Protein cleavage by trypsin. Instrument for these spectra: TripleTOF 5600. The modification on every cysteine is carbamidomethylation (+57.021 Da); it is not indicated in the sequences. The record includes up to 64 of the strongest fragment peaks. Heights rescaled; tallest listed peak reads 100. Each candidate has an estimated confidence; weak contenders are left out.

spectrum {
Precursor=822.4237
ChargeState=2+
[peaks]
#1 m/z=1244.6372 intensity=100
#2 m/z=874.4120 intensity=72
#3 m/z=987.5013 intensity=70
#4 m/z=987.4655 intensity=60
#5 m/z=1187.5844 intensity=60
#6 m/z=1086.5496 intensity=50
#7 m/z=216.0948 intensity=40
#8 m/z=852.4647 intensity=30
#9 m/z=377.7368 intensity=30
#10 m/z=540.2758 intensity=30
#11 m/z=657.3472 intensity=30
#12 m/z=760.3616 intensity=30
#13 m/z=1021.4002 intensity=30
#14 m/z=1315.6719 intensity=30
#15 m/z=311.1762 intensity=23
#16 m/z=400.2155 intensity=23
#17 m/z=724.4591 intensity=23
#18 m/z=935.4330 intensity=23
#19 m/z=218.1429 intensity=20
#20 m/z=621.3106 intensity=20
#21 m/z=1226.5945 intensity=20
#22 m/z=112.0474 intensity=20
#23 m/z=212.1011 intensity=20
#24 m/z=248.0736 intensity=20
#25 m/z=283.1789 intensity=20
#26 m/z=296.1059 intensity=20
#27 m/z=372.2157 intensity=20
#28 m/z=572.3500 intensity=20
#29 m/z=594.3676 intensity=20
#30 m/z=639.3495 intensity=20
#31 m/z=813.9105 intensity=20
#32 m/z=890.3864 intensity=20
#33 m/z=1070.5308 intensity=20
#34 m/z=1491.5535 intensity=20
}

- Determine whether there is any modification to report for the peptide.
  No reportable modification.

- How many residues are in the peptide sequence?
  It has 17 residues.

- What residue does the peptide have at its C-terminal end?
  Lysine, written K.

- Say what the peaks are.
  b3: 216.0948
b4-H2O: 311.1762
b5: 400.2155
b7-H2O: 540.2758
b8-H2O: 639.3495
b8: 657.3472
y7: 760.3616
precursor-NH3 2+: 813.9105
y8: 874.4120
y9: 987.5013
b12: 1070.5308
y10: 1086.5496
y11: 1187.5844
y12-H2O: 1226.5945
y12: 1244.6372
y13: 1315.6719

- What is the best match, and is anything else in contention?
  SGALAGTVLNDANNQAK (0.99)

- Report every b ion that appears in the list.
  b3, b5, b8 and b12.

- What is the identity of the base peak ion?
  Peak at m/z 1244.6372, assigned y12: the last 12 residues (GTVLNDANNQAK), charge 1+.

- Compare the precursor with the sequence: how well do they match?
  Since the calculated m/z is 822.4210, the error works out to +3.3 ppm.

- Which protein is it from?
  D-galactose/methyl-galactoside binding periplasmic protein MglB (mglB, P0AEE5), residues 270 to 286.